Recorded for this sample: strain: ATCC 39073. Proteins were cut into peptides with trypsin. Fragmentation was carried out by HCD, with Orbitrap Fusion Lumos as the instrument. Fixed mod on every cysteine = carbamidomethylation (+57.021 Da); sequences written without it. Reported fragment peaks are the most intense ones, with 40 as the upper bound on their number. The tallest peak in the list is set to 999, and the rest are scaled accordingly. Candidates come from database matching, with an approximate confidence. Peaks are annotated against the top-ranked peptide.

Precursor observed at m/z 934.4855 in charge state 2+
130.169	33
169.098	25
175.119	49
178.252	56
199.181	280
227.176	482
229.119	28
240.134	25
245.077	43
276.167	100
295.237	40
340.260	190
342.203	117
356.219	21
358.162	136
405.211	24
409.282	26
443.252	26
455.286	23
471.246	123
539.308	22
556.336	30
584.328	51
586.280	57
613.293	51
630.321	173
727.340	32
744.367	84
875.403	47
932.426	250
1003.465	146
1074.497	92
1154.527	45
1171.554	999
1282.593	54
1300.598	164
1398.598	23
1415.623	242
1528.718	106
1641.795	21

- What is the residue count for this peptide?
  It has 17 residues.

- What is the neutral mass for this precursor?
  From (m/z − 1.00728) × 2 we get 1866.956 Da.

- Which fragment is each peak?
  y1+: 175.119
y2+: 276.167
y3+: 405.211
y5+: 630.321
y6+: 744.367
y7+: 875.403
y8+: 932.426
y9+: 1003.465
y10+: 1074.497
y11+: 1171.554
y11++: 586.280
y12+: 1300.598
y13+: 1415.623
y14+: 1528.718
y15+: 1641.795
b2+: 227.176
b3+: 340.260
y5-NH3+: 613.293
y6-NH3+: 727.340
y11-NH3+: 1154.527
y12-H2O+: 1282.593
y13-NH3+: 1398.598
a2+: 199.181
internal PA: 169.098
internal LD: 229.119
internal PAA: 240.134
internal DE: 245.077
internal LLD: 342.203
internal LDE: 358.162
internal LLLD: 455.286
internal LLDE: 471.246

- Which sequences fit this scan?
  - LLLLDEPAAGMNPQETR: 99%

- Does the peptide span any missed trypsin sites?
  No missed sites.